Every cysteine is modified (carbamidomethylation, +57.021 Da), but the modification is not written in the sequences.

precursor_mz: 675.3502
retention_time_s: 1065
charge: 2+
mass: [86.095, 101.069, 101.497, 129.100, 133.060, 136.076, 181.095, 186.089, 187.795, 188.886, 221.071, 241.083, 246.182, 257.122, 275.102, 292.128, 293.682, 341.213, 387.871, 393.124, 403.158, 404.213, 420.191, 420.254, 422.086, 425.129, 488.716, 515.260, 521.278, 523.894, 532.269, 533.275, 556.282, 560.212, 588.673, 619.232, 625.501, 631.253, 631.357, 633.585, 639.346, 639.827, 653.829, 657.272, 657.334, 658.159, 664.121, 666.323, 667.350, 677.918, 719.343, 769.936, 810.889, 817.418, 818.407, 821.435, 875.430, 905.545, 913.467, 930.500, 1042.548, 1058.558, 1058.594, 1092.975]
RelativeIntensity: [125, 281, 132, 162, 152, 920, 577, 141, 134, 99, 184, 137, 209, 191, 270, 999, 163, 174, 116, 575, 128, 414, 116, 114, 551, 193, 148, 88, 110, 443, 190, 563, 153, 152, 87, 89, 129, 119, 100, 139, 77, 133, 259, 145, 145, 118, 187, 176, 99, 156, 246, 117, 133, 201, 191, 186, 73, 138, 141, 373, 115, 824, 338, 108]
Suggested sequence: YQQLWVQEQK
Estimated confidence: 90%
Could also be: none close
Modifications: none
Formula: C62H92N16O18
Precursor mass error: +6.1 ppm
Cleavages seen: 6 of 9
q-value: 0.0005
Protein: Cilia and flagella associated protein 77 (CFAP77, A0A9L0SXG7)
Protein's organism: Equus caballus
Peak labels: 86.095 imm(L/I) | 101.069 imm(Q) | 129.100 y(1)-H2O | 136.076 imm(Y) | 257.122 internal QQ | 275.102 b(2)-NH3 | 292.128 b(2) | 403.158 b(3)-NH3 | 404.213 y(3) | 420.191 b(3) | 515.260 b(4)-H2O | 521.278 y(8)-NH3++ | 532.269 y(4) | 533.275 b(4) | 556.282 internal QQLW | 719.343 b(5) | 817.418 y(6) | 818.407 b(6) | 913.467 y(7)-NH3 | 930.500 y(7) | 1058.558 y(8)

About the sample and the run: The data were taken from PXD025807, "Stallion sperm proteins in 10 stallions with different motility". Sample organism: Equus caballus. The sample: material: spermatozoa; method: reversed-phase UHPLC, positive ESI, Q-TOF, auto MS/MS, label-free. Cleaved with trypsin. Fragmented using CID.